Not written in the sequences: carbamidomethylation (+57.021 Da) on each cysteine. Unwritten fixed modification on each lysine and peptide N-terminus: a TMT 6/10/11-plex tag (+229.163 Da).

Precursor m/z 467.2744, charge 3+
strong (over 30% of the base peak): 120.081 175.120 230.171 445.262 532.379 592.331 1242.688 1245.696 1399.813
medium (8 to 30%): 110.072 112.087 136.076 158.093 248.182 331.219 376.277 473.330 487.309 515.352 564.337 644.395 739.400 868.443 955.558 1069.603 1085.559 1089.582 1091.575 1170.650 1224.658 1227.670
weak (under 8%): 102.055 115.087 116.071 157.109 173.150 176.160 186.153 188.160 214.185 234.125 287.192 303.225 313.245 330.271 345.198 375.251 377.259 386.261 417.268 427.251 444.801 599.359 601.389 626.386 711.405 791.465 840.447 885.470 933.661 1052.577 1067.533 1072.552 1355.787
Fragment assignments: [(175.120, "y1 +R"), (532.379, "y2 +K"), (955.558, "y5 +FFE"), (1069.603, "y6 +N"), (331.219, "b1 +T"), (445.262, "b2 +N"), (592.331, "b3 +F"), (739.400, "b4 +F"), (868.443, "b5 +E"), (157.109, "y1-H2O"), (158.093, "y1-NH3"), (515.352, "y2-NH3"), (644.395, "y3-NH3"), (791.465, "y4-NH3"), (1052.577, "y6-NH3"), (427.251, "b2-H2O"), (303.225, "a1"), (417.268, "a2"), (564.337, "a3"), (711.405, "a4"), (840.447, "a5"), (1399.813, "prec"), (487.309, "int(EK)"), (102.055, "Imm-E"), (112.087, "Imm-R-NH3"), (120.081, "Imm-F"), (230.171, "intact tag")]
Plausible peptides:
1. TNFFEKR (prob. 99%)
Elemental formula: C59[13C]8H104N14[15N]2O16 | Precursor mass error: -0.8 ppm | Bond coverage: 6 of 6 | Observed mass: 1398.801 Da | Order taken from the database: none

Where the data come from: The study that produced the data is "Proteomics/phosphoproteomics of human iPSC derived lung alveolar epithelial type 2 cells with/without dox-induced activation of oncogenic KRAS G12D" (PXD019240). The sample originates from Homo sapiens. Recorded for this sample: strain: iPSC line with NKX2-1 GFP and SFTPC tdTomato reporters; material: iPSC-derived alveolar epithelial type 2 cells; genotype: doxycycline-inducible KRAS G12D in AAVS1; extract: whole proteome; tmt mix: doxycycline vs vehicle. Peptides were generated by digestion with trypsin. Instrument for these spectra: Q Exactive HF-X. Processing: isotope clusters collapsed and converted to charge 1; other peaks left as measured.